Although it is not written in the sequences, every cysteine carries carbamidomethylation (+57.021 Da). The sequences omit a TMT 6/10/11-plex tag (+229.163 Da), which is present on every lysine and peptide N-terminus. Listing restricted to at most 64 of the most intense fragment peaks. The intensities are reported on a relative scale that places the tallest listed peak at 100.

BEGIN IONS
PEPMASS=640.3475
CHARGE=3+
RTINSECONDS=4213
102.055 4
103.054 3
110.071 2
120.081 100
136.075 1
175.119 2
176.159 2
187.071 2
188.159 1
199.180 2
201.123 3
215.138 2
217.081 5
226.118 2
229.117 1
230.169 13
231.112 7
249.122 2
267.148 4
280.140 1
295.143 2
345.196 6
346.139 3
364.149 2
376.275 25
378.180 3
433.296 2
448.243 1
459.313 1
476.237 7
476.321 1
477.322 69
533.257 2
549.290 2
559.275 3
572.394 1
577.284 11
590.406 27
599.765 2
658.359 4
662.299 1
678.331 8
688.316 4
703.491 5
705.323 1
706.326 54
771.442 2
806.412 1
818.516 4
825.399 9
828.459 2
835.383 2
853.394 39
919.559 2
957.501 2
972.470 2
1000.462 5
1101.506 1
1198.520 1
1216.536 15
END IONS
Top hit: DMTEFFTDLITK (prob. 0.99)
Precursor error: +2.3 ppm
Intensity explained: 91%
Bonds covered: 11 of 11
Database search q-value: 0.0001
Protein's organism: Homo sapiens
Measured neutral mass: 1918.021 Da
Ion assignments: 376.275 = y1, 477.322 = y2, 590.406 = y3, 703.491 = y4, 818.516 = y5, 919.559 = y6, 345.196 = b1, 476.237 = b2, 577.284 = b3, 706.326 = b4, 853.394 = b5, 1000.462 = b6, 1101.506 = b7, 1216.536 = b8, 459.313 = y2-18, 572.394 = y3-18, 559.275 = b3-18, 688.316 = b4-18, 835.383 = b5-18, 1198.520 = b8-18, 448.243 = a2, 549.290 = a3, 678.331 = a4, 825.399 = a5, 972.470 = a6, 201.123 = int. DL-28, 215.138 = int. IT, 217.081 = int. TD, 229.117 = int. DL, 231.112 = int. FT-18, 249.122 = int. FT, 267.148 = int. FF-28, 295.143 = int. FF, 346.139 = int. FTD-18, 364.149 = int. FTD, 102.055 = immonium E, 120.081 = immonium F, 230.169 = tag ion

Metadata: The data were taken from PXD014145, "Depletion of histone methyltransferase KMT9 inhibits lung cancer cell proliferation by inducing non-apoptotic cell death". The origin of the sample is Homo sapiens. Sample conditions: strain: A549; material: cells; time: 3 days after transfection; medium: DMEM with 10% fetal calf serum; mixed conditions: siControl and siKMT9alpha knock-down, 4 replicates each. Digestion of the proteins employed trypsin. MS instrument: Q Exactive | fragmentation: HCD.